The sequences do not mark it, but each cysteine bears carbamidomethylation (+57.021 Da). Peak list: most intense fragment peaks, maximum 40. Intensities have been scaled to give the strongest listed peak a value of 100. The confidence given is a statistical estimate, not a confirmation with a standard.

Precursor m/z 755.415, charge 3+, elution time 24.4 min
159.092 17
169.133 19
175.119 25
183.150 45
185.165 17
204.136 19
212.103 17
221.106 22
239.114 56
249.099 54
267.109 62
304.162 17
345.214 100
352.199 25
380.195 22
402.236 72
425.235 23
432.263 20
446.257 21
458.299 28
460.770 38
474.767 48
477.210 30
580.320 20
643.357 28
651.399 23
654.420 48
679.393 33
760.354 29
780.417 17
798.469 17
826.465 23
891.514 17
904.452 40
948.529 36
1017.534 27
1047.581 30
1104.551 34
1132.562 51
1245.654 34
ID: no peptide assigned
Neutral mass: 2263.223 Da

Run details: Sample source (organism): Nitrospira moscoviensis. Recorded for this sample: strain: M-1; genome: NZ_CP011801.1; material: cells; medium: NOB mineral salts medium with nitrite; setting: membrane bioreactor, steady state; extract: membrane protein fraction (DDM solubilised). The enzyme used for digestion was trypsin. Data acquired on Q Exactive.